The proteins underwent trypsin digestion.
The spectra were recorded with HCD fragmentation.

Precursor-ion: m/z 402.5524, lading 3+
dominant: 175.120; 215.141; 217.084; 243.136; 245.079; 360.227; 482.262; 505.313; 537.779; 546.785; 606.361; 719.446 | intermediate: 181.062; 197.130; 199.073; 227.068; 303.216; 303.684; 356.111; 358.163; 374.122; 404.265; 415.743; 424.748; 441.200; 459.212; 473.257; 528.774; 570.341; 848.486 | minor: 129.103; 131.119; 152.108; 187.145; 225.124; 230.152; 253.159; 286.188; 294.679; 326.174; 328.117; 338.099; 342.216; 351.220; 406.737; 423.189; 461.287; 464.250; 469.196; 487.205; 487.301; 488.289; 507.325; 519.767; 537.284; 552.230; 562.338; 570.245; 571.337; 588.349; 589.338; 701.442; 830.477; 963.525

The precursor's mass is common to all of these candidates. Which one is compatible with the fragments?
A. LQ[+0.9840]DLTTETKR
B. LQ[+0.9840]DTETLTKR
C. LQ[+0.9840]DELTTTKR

C, LQ[+0.9840]DELTTTKR. b and y ions matched to peaks: 11 for A, 12 for B and 17 for C.

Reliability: 0.99
Peaks accounted for: y1 175.120 | y2 303.216 | y3 404.265 | y4 505.313 | y4 2+ 253.159 | y5 606.361 | y5 2+ 303.684 | y6 719.446 | y6 2+ 360.227 | y7 848.486 | y7 2+ 424.748 | y8 963.525 | y8 2+ 482.262 | y9 2+ 546.785 | b2 243.136 | b3 358.163 | b4 487.205 | y2-NH3 286.188 | y4-H2O 487.301 | y4-NH3 488.289 | y5-H2O 588.349 | y5-NH3 589.338 | y5-H2O 2+ 294.679 | y6-H2O 701.442 | y6-H2O 2+ 351.220 | y7-H2O 830.477 | y7-H2O 2+ 415.743 | y8-H2O 2+ 473.257 | y9-H2O 2+ 537.779 | b2-H2O 225.124 | b4-H2O 469.196 | a2 215.141 | a4 459.212 | int(Q[+0.9840]D-CO) 217.084 | int(TK) 230.152 | int(Q[+0.9840]D) 245.079 | int(Q[+0.9840]DE-H2O) 356.111 | int(Q[+0.9840]DE) 374.122